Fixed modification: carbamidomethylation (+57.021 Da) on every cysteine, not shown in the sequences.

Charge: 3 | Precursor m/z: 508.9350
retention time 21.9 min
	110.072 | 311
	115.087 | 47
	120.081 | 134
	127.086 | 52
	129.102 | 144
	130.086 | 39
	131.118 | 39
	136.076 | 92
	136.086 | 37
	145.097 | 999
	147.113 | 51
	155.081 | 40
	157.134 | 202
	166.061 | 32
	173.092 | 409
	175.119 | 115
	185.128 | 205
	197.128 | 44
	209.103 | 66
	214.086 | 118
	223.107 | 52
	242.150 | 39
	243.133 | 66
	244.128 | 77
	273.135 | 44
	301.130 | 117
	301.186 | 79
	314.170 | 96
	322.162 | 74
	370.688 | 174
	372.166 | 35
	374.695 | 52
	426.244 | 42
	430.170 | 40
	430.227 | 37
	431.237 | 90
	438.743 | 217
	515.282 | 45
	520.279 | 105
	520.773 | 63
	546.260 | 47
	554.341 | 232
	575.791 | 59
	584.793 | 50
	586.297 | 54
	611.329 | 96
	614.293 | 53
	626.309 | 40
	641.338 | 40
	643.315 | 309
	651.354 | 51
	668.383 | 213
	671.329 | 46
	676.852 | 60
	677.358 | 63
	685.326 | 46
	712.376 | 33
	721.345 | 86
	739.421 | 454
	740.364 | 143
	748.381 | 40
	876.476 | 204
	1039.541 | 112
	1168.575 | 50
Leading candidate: TAALEYHANPRPGK, almost certain
Molecular formula: C67H105N21O20; Calculated mass: 1523.7845 Da; Matched intensity: 70%; Cleavages seen: 11 of 13; Neutral mass: 1523.783 Da; Order not shown by the fragments: P10-R11, P12-G13
Fragment annotation:
imm. H 110.07
y(1)-H2O 129.10
y(1)-NH3 130.09
imm. Y 136.08
a(2) 145.10
y(1) 147.11
b(2)-H2O 155.08
int(AL-CO) 157.13
b(2) 173.09
int(AL) 185.13
int(HA) 209.10
int(LE) 243.13
b(3) 244.13
int(YH-CO) 273.14
int(YH) 301.13
y(3) 301.19
int(ALE) 314.17
int(YHA) 372.17
int(EYH) 430.17
y(8)-NH3^2 430.23
y(8)^2 438.74
y(9)^2 520.28
y(5) 554.34
y(10)-H2O^2 575.79
y(10)^2 584.79
y(11)^2 641.34
y(6)-NH3 651.35
y(6) 668.38
y(12)^2 676.85
y(12)^2+i 677.36
y(13)^2 712.38
y(7) 739.42
y(8) 876.48
y(9) 1039.54
y(10) 1168.58

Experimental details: Protease: trypsin. Recorded with HCD fragmentation (instrument: Q Exactive).